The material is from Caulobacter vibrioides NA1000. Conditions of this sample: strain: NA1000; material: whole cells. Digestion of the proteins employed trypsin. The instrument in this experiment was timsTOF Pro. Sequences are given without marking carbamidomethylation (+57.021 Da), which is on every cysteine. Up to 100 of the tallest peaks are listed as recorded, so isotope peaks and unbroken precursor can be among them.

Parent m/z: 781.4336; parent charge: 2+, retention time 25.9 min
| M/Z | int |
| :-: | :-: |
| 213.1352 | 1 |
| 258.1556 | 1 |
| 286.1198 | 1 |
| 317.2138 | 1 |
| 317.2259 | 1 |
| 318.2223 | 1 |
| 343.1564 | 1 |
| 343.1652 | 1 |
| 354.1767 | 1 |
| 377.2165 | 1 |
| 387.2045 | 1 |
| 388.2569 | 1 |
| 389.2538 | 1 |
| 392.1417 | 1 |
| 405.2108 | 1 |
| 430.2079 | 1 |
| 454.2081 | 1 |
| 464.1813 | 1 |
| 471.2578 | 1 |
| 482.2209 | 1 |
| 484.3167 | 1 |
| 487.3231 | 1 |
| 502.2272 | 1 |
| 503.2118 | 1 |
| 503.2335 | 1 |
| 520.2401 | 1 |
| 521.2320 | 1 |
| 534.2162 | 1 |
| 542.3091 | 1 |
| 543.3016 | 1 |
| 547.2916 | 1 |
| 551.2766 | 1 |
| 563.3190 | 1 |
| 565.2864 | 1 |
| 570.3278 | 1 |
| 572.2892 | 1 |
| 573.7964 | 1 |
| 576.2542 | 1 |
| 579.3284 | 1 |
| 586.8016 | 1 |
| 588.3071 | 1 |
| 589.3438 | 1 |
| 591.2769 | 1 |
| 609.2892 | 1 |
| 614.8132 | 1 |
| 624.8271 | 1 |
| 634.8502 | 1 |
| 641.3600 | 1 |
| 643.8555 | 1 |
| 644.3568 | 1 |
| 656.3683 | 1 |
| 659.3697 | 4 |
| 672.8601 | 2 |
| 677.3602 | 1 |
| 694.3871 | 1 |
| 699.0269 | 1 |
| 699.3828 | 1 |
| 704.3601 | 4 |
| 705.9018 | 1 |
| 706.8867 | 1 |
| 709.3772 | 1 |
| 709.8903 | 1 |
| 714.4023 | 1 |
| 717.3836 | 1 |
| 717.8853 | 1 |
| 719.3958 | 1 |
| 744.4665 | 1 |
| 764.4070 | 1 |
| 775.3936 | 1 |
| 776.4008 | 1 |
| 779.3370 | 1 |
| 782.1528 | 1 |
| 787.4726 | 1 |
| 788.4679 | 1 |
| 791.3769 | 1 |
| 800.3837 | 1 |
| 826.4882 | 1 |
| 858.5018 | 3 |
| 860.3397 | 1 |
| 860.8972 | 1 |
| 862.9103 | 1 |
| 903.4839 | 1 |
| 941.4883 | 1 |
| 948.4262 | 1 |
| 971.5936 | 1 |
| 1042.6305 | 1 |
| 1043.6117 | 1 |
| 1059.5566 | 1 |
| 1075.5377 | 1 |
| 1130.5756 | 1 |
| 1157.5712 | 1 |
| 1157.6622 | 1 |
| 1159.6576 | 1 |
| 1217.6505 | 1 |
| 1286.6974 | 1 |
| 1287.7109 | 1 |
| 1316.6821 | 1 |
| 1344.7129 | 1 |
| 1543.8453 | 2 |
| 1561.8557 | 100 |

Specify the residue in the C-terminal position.
K, that is, lysine.

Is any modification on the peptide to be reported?
The answer is no.

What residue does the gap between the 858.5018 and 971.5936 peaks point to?
Observed 113.0918, residue mass 113.0841, matched to leucine or isoleucine (L/I).

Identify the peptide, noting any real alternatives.
- KFEDAIAKGDVAVAK 0.99

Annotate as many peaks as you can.
317.2138: y3, 377.2165: a3, 387.2045: b3-H2O, 388.2569: y4, 405.2108: b3, 487.3231: y5, 502.2272: b4-H2O, 503.2118: b4-NH3, 503.2335: b4-H2O isotope, 520.2401: b4, 570.3278: y12-H2O(2+), 579.3284: y12(2+), 591.2769: b5, 614.8132: b12-NH3(2+), 634.8502: y13-H2O(2+), 641.3600: y7-H2O, 643.8555: y13(2+), 659.3697: y7, 672.8601: b13(2+), 704.3601: b6, 717.3836: y14(2+), 717.8853: y14(2+) isotope, 775.3936: b7, 776.4008: b7 isotope, 787.4726: y8, 858.5018: y9, 903.4839: b8, 971.5936: y10, 1042.6305: y11, 1075.5377: b10, 1157.5712: b11-NH3, 1286.6974: y13, 1287.7109: y13 isotope, 1344.7129: b13, 1561.8557: parent